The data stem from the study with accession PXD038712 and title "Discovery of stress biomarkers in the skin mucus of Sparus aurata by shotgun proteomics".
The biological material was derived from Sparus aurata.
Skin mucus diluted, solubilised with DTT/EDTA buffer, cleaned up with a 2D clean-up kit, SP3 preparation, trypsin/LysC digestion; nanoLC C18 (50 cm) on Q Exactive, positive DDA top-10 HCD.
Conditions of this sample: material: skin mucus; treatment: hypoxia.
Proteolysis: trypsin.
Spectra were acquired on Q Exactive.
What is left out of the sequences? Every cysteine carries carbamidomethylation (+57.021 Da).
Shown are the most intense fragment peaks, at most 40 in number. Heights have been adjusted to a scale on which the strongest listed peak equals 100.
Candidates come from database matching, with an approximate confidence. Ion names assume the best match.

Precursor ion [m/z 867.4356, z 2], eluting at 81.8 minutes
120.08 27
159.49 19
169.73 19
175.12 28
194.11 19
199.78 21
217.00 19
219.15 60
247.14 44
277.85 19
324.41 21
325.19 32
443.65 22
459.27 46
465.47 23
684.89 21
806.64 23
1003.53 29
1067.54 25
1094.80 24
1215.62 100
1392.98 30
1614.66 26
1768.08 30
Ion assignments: imm F at 120.08, y1 at 175.12, a2 at 219.15, b2 at 247.14, y4 at 459.27, y9 at 1003.53, y11 at 1215.62
Sequences that fit:
  VFANSPDTACVIGLNR (prob. 90%)
PTMs: only the fixed ones
Molecular formula: C74H120N22O24S
Monoisotopic mass: 1732.8567 Da
Error: -0.0 ppm
Explained intensity: 46%
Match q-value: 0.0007
Protein: ATP-dependent 6-phosphofructokinase (PFKL, A0A671Z490)
Taxon: Sparus aurata
Measured neutral mass: 1732.857 Da